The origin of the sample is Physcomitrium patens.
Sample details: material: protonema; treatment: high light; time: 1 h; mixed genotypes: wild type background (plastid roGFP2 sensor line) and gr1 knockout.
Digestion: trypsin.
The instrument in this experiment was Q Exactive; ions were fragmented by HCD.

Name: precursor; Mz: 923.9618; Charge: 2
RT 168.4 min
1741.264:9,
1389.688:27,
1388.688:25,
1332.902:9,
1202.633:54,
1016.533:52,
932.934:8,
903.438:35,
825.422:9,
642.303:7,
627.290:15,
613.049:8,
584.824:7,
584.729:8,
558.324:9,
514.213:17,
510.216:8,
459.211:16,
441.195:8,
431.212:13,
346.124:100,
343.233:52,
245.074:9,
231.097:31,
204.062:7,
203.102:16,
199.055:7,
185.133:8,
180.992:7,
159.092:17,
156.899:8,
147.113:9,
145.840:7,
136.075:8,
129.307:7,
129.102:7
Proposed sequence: TEDLWSVLSEESGAPVK
Assignment confidence: very high, 99%
Precursor error: +5.1 ppm
Share of listed intensity explained: 74%
Cleavages seen: 9 of 16
Taxon: Physcomitrium patens
Observed mass: 1845.909 Da
Residues the ladder does not order: T1-E2, S6-V7, S9-E11, S12-A14, P15-V16
Peak identities:
1741.264:9 (none),
1389.688:27 (y13 iso1),
1388.688:25 (y13),
1332.902:9 (none),
1202.633:54 (y12),
1016.533:52 (y10),
932.934:8 (none),
903.438:35 (y9),
825.422:9 (none),
642.303:7 (none),
627.290:15 (none),
613.049:8 (none),
584.824:7 (none),
584.729:8 (none),
558.324:9 (y6),
514.213:17 (none),
510.216:8 (none),
459.211:16 (b4),
441.195:8 (b4-H2O),
431.212:13 (a4),
346.124:100 (b3),
343.233:52 (y3),
245.074:9 (int ED),
231.097:31 (b2),
204.062:7 (none),
203.102:16 (a2),
199.055:7 (none),
185.133:8 (none),
180.992:7 (none),
159.092:17 (imm(W)),
156.899:8 (none),
147.113:9 (y1),
145.840:7 (none),
136.075:8 (none),
129.307:7 (none),
129.102:7 (y1-H2O)